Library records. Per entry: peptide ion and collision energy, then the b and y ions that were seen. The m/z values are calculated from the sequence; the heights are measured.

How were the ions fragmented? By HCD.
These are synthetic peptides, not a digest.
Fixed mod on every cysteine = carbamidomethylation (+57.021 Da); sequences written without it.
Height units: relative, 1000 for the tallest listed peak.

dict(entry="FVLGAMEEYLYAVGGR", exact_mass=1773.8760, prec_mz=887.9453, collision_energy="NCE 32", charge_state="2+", peaks=[(175.119,90,"y1"),(232.140,63,"y2"),(247.144,1000,"b2"),(289.162,577,"y3"),(360.228,104,"b3"),(388.230,235,"y4"),(417.250,126,"b4"),(459.267,445,"y5"),(488.287,137,"b5"),(619.327,53,"b6"),(622.331,576,"y6"),(735.415,445,"y7"),(748.370,43,"b7"),(764.877,48,"y14 2+"),(877.412,57,"b8"),(898.478,660,"y8"),(1027.521,693,"y9"),(1040.476,39,"b9"),(1156.563,809,"y10"),(1287.604,825,"y11"),(1358.641,279,"y12"),(1415.662,990,"y13"),(1528.746,477,"y14")])

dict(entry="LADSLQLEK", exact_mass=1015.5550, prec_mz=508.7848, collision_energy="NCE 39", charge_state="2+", peaks=[(147.113,899,"y1"),(185.128,990,"b2"),(276.155,391,"y2"),(300.155,198,"b3"),(387.187,135,"b4"),(389.239,665,"y3"),(500.271,300,"b5"),(517.298,494,"y4"),(630.382,218,"y5"),(717.414,388,"y6"),(832.441,1000,"y7"),(903.478,670,"y8")])

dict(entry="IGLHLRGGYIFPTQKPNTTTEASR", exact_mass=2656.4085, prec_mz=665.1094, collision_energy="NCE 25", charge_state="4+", peaks=[(171.113,5,"b2"),(175.119,2,"y1"),(262.151,1,"y2"),(282.143,1,"y5 2+"),(284.197,2,"b3"),(333.188,5,"y3"),(345.724,3,"b6 2+"),(374.235,1,"b7 2+"),(402.746,3,"b8 2+"),(421.256,5,"b4"),(462.231,3,"y4"),(477.579,56,"y13 3+"),(484.277,42,"b9 2+"),(488.738,31,"y9 2+"),(526.602,37,"y14 3+"),(534.340,2,"b5"),(540.819,85,"b10 2+"),(552.786,7,"y10 2+"),(561.323,1,"b15 3+"),(563.278,6,"y5"),(593.674,2,"b16 3+"),(614.353,93,"b11 2+"),(616.815,4,"y11 2+"),(631.688,1,"b17 3+"),(662.880,3,"b12 2+"),(664.326,5,"y6"),(665.371,1000,"b18 3+"),(667.339,12,"y12 2+"),(699.053,1,"b19 3+"),(708.699,4,"y19 3+"),(713.404,4,"b13 2+"),(715.865,136,"y13 2+"),(746.394,8,"y20 3+"),(765.374,3,"y7"),(775.750,1,"b21 3+"),(777.433,5,"b14 2+"),(789.400,33,"y14 2+"),(792.080,12,"y21 3+"),(804.484,1,"b8"),(829.775,3,"y22 3+"),(841.480,3,"b15 2+"),(845.942,4,"y15 2+"),(848.782,10,"y23 3+"),(879.417,2,"y8"),(967.547,9,"b9"),(976.469,19,"y9"),(984.495,1,"y18 2+"),(1080.631,14,"b10"),(1104.564,1,"y10"),(1227.700,9,"b11")])

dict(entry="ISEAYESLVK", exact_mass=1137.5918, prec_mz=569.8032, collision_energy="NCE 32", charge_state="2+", peaks=[(147.113,166,"y1"),(201.123,541,"b2"),(246.181,159,"y2"),(330.166,120,"b3"),(359.265,111,"y3"),(369.705,49,"y6 2+"),(401.203,53,"b4"),(405.224,5,"y7 2+"),(446.297,388,"y4"),(513.261,10,"y9 2+"),(564.266,55,"b5"),(575.340,269,"y5"),(693.309,47,"b6"),(738.403,467,"y6"),(780.341,46,"b7"),(809.440,590,"y7"),(938.483,566,"y8"),(1025.515,1000,"y9")])

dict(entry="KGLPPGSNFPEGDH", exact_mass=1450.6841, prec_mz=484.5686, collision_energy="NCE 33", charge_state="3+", peaks=[(156.077,1000,"y1"),(186.124,14,"b2"),(247.160,8,"b5 2+"),(271.104,64,"y2"),(275.671,18,"b6 2+"),(277.614,309,"y5 2+"),(299.208,127,"b3"),(319.187,11,"b7 2+"),(328.125,212,"y3"),(351.148,25,"y6 2+"),(396.261,157,"b4"),(449.743,23,"b9 2+"),(457.168,150,"y4"),(493.313,10,"b5"),(528.723,10,"y10 2+"),(550.335,88,"b6"),(554.221,579,"y5"),(577.249,11,"y11 2+"),(637.367,77,"b7"),(701.289,33,"y6"),(751.410,315,"b8"),(898.478,28,"b9"),(959.385,11,"y9")])

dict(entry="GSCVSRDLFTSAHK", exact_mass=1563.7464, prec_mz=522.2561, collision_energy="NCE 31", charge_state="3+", peaks=[(145.061,200,"b2"),(147.113,111,"y1"),(272.148,73,"y5 2+"),(284.172,193,"y2"),(305.091,138,"b3"),(345.682,82,"y6 2+"),(355.209,55,"y3"),(381.664,54,"b7 2+"),(404.160,17,"b4"),(438.206,43,"b8 2+"),(442.241,262,"y4"),(537.788,50,"y9 2+"),(543.289,612,"y5"),(562.264,26,"b10 2+"),(581.304,901,"y10 2+"),(630.838,1000,"y11 2+"),(647.293,84,"b6"),(690.357,418,"y6"),(709.828,32,"b13 2+"),(710.854,891,"y12 2+"),(754.370,15,"y13 2+"),(762.320,213,"b7"),(803.441,48,"y7"),(875.404,250,"b8"),(918.468,30,"y8"),(1022.472,60,"b9")])

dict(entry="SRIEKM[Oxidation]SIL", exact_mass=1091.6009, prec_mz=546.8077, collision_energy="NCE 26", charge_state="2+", peaks=[(132.102,23,"y1"),(244.140,59,"b2"),(245.186,66,"y2"),(332.218,21,"y3"),(357.224,43,"b3"),(381.202,48,"b6 2+"),(424.718,202,"b7 2+"),(479.253,27,"y4"),(481.260,1000,"b8 2+"),(486.267,284,"b4"),(503.292,21,"y8 2+"),(607.348,39,"y5"),(614.362,250,"b5"),(736.391,9,"y6"),(761.397,143,"b6"),(848.429,60,"b7"),(849.475,34,"y7"),(961.514,16,"b8")])

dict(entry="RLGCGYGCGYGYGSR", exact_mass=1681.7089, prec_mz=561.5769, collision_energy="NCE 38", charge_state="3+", peaks=[(175.119,167,"y1"),(241.622,10,"y4 2+"),(244.126,15,"b4 2+"),(262.151,28,"y2"),(270.192,22,"b2"),(272.637,17,"b5 2+"),(319.172,253,"y3"),(327.214,32,"b3"),(351.664,8,"y6 2+"),(354.168,20,"b6 2+"),(382.679,26,"b7 2+"),(482.236,203,"y4"),(487.245,100,"b4"),(539.257,1000,"y5"),(544.266,670,"b5"),(702.321,224,"y6"),(707.329,219,"b6"),(759.342,495,"y7"),(764.351,258,"b7"),(919.373,92,"y8"),(924.381,50,"b8"),(976.394,132,"y9"),(981.403,189,"b9"),(1139.458,5,"y10"),(1144.466,6,"b10"),(1201.488,16,"b11")])

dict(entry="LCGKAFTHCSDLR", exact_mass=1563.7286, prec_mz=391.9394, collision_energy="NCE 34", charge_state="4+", peaks=[(175.119,262,"y1"),(274.122,44,"b2"),(288.203,1000,"y2"),(325.650,23,"y5 2+"),(394.179,160,"y6 2+"),(403.230,90,"y3"),(444.703,75,"y7 2+"),(484.555,161,"y12 3+"),(490.262,202,"y4"),(518.237,60,"y8 2+"),(553.756,161,"y9 2+"),(617.803,28,"y10 2+"),(646.314,37,"y11 2+"),(650.293,482,"y5"),(787.352,107,"y6"),(888.399,77,"y7")])

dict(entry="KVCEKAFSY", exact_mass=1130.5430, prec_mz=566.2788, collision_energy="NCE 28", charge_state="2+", peaks=[(182.081,447,"y1"),(228.171,203,"b2"),(269.113,1000,"y2"),(323.173,5,"b5 2+"),(358.692,41,"b6 2+"),(388.201,130,"b3"),(416.182,95,"y3"),(432.226,304,"b7 2+"),(475.742,382,"b8 2+"),(487.219,26,"y4"),(502.231,28,"y8 2+"),(517.244,167,"b4"),(615.314,157,"y5"),(645.339,206,"b5"),(716.376,206,"b6"),(744.356,122,"y6"),(863.444,335,"b7"),(904.387,674,"y7"),(950.476,89,"b8"),(1003.455,335,"y8")])